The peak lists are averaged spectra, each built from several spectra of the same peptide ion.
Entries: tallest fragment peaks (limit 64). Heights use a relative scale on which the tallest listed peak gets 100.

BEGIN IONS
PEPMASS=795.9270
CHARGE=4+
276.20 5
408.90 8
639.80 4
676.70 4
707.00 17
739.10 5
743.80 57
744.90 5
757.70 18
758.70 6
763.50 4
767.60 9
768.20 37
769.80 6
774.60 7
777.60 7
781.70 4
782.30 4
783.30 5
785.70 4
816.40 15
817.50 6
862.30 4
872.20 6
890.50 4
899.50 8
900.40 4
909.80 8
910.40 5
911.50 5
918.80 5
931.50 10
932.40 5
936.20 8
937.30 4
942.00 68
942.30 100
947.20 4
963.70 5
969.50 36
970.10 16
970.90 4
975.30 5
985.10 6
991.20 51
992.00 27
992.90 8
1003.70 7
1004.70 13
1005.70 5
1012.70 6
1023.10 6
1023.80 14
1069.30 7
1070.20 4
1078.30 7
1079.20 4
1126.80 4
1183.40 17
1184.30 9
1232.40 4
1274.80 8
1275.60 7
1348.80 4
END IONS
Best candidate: LPFPIIDDKDRDLAILLGMLDPAEKDEK - very high, 99%
Mods: none
Chemical formula: C143H234N34O45S
Calculated monoisotopic mass: 3179.6788 Da
Cleavages seen: 11 of 27
Taxon: Rattus norvegicus
Order not shown by the fragments: L1-P2, P4-D8, K9-R11, D12-L16, P22-D26, E27-K28
Explained peaks:
* 276.20 = y2
* 408.90 = y7²⁺
* 757.70 = y20³⁺
* 816.40 = y7
* 817.50 = y7 iso1
* 909.80 = y24³⁺ or b16-H2O²⁺
* 911.50 = b8
* 918.80 = b16²⁺
* 931.50 = y8
* 932.40 = y8 iso1
* 936.20 = y17²⁺
* 942.30 = y25³⁺
* 969.50 = b26³⁺
* 975.30 = b17²⁺
* 991.20 = y26³⁺
* 1003.70 = b18²⁺
* 1069.30 = b19²⁺
* 1183.40 = b21²⁺

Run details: The material is from Rattus norvegicus. MS2 fragmentation method: CID. Fragment masses are of low resolution, good to about 0.5 m/z.